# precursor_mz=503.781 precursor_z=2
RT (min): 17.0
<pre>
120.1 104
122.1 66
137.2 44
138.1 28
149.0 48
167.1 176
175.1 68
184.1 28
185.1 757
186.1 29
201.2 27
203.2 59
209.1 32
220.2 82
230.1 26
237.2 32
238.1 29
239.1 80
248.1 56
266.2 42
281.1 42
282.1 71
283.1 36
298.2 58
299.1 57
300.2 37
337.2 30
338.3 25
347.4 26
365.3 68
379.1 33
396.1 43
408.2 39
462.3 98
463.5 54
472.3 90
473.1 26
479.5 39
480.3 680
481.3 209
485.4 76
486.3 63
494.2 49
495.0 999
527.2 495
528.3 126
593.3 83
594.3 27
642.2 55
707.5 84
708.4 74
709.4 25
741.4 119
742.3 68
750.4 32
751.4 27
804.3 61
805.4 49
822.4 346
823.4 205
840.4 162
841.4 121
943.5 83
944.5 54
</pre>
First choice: R[Label:13C(6)15N(4)]VVDINDR[Label:13C(6)15N(4)]
Conf.: near certain
Modified residues: a heavy SILAC label on R1 and a heavy SILAC label on R8; Chemical formula: C28[13C]12H71N7[15N]8O14; Theoretical neutral mass: 1005.5470 Da; Matched intensity: 69%; Backbone bonds with an ion: 7 of 7; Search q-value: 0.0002; Stretches of unproven order: none
What each peak is: y1-H2O = 167.1, y1 = 185.1, b2-H2O = 248.1, b2 = 266.2, y2-H2O = 282.1, y2 = 300.2, a3 = 337.2, b3-H2O = 347.4, b3 = 365.3, b4-H2O = 462.3, b4 = 480.3, b4 isotope = 481.3, p-H2O++ = 495.0, y4 = 527.2, y4 isotope = 528.3, b5 = 593.3, b5 isotope = 594.3, y5 = 642.2, b6 = 707.5, y6 = 741.4, y6 isotope = 742.3, b7-H2O = 804.3, b7 = 822.4, y7 = 840.4

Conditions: The sample material stems from Saccharomyces cerevisiae. Conditions of this sample: material: chromatin fraction. Proteins were digested with trypsin. MS instrument: Orbitrap Fusion | fragmentation: HCD. Fragment m/z values are accurate only to about 0.5.